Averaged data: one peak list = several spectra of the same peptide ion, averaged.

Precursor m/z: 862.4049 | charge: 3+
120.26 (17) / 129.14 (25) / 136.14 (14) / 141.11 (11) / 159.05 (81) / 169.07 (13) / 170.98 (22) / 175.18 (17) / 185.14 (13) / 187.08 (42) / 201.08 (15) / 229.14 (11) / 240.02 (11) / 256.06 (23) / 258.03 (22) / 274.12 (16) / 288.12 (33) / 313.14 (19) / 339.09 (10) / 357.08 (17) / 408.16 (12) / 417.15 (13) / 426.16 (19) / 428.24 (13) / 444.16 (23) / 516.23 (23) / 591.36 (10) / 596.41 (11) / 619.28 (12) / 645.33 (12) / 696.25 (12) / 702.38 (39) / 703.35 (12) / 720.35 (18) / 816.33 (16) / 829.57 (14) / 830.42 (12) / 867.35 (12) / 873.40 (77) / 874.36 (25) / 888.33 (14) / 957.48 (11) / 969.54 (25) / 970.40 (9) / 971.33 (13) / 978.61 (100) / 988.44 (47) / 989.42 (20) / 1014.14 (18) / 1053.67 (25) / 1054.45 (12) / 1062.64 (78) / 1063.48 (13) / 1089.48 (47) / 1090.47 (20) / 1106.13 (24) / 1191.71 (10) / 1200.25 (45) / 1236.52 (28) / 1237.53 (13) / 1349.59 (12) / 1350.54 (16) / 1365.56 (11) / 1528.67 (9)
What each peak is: y_1 +R (175.18); y_2 +L (288.12); y_3 +E (417.15); y_4 +V (516.23); y_5 +E (645.33); y_6 +G (702.38); y_7 +N (816.33); y_8 +G (873.40); y_9 +D (988.44); y_10 +T (1089.48); y_11 +F (1236.52); y_12 +E (1365.56); y_13 +Y (1528.67); y_15+++ +KD (591.36); y_17++ +PS (978.61); y_18++ +A (1014.14); y_19++ +P (1062.64); y_20++ +S (1106.13); y_22++ +ST (1200.25); b_2 +SV (187.08); b_3 +S (274.12); b_13 (1349.59); y_17-H2O++ (969.54); b_2-H2O (169.07); b_3-H2O (256.06); b_4-H2O (357.08); b_5-H2O (444.16); a_2 (159.05); b_19++ or y_9-NH3 (971.33); immonium Y (136.14); y_6 isotope (703.35); y_8 isotope (874.36); y_9 isotope (989.42); y_10 isotope (1090.47); y_11 isotope (1237.53)
Suggested sequence: SVSTSPAPSKDYEFTDGNGEVELR
Match confidence: almost certain
Mods: none
Molecular formula: C110H169N29O43
Theoretical neutral mass: 2584.1929 Da
Cleavages seen: 20 of 23
Order taken from the database: S1-V2, P8-S9, K10-D11

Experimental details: Sample species: Zea mays. Fragmented by HCD. MS2 resolution: low (0.5 m/z tolerance).